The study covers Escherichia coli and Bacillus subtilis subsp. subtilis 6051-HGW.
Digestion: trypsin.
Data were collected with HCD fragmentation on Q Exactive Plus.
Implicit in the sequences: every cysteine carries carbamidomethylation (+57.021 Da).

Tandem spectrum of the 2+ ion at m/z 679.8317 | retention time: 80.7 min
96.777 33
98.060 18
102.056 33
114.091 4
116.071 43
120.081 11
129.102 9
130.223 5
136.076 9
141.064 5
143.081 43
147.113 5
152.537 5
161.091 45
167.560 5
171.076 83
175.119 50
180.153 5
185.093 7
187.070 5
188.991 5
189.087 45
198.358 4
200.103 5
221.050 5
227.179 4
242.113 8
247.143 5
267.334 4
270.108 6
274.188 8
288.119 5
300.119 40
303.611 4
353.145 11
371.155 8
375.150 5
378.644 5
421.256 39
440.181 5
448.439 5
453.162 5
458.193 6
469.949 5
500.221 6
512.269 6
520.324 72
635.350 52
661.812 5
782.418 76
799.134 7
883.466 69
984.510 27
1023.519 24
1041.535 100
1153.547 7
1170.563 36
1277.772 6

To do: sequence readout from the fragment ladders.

The precursor, m/z 679.8317 with charge state 2+, has neutral mass 1357.649 Da.

The y ladder begins at 19.018 (water plus a proton) and is read from the C-terminus:
y1 175.119: +156.101 = R
y2 274.188: +99.069 = V
y3 421.256: +147.068 = F
y4 520.324: +99.068 = V
y5 635.350: +115.026 = D
y6 782.418: +147.068 = F
y7 883.466: +101.048 = T
y8 984.510: +101.044 = T
y9 1041.535: +57.025 = G
Final y -> MH+: 317.12 = tentatively M + W, order unknown

b ladder, starting at 1.007 for a proton, read from the N-terminus:
b2 189.087: +188.080 = tentatively G + M, or S + T, order unknown
b? 375.150: +186.063 = tentatively W, or A + D, or E + G, order unknown

The complement of y 1041.535 lies 129.04 from b 189.087: E

These singly charged ions give only part of the sequence: <gap 188.080>EGTTFDVFVR.

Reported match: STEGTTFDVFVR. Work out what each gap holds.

ST weighs 188.080, for the gap of 188.080.
Peptide mass: 1357.651 Da (calculated).

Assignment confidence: 0.99
What each peak is: y1 +R = 175.119 | y2 +V = 274.188 | y3 +F = 421.256 | y4 +V = 520.324 | y5 +D = 635.350 | y6 +F = 782.418 | y7 +T = 883.466 | y8 +T = 984.510 | y9 +G = 1041.535 | b2 +ST = 189.087 | b4 +EG = 375.150 | y9-H2O = 1023.519 | y9-H2O²⁺ = 512.269 | y10-NH3 = 1153.547 | b2-H2O = 171.076 | b3-H2O = 300.119 | a2 = 161.091 | internal-EG = 187.070 | internal-VF = 247.143 | internal-TEG-H2O = 270.108 | internal-TEG = 288.119 | imm. E = 102.056 | imm. F = 120.081